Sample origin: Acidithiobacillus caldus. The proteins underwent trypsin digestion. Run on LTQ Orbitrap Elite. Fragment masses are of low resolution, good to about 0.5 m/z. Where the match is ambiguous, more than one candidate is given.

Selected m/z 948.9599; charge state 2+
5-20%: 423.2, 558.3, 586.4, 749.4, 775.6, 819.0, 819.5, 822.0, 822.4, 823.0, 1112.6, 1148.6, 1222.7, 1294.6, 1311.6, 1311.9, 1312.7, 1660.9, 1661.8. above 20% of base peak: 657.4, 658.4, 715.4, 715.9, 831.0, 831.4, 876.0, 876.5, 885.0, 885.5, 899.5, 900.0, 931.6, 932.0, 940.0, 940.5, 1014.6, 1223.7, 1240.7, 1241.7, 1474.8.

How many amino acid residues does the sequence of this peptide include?
Length: 17 residues.

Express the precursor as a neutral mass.
The neutral mass is 1895.905 Da, from (m/z − 1.00728) × 2.

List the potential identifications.
* VHGEYAPEAGHRFNANK (prob. 0.99)

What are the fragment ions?
b4+ = 423.2, a5+ = 558.3, b5+ = 586.4, b6+ = 657.4, b6+ 13C = 658.4, y6+ = 749.4, b15++ = 819.0, y15-H2O++ = 822.0, y15++ = 831.0, b16++ = 876.0, y16++ = 899.5, p-H2O++ = 940.0, y9+ = 1014.6, b11+ = 1148.6, y11-H2O+ = 1222.7, y11-NH3+ = 1223.7, y11+ = 1240.7, y11+ 13C = 1241.7, y12-NH3+ = 1294.6, y12+ = 1311.6, y13+ = 1474.8, y15+ = 1660.9, y15+ 13C = 1661.8

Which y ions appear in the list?
y6, y9, y11, y12, y13, y15 and y16.

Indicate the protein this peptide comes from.
Glycogen debranching enzyme GlgX (BAE27_09230, A0A1E7YMB0), residues 77 to 93.

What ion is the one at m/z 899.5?
The ion observed at m/z 899.5 is y16++. It represents the last 16 residues (HGEYAPEAGHRFNANK), charge 2+.

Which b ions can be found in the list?
b4, b5, b6, b11, b15 and b16.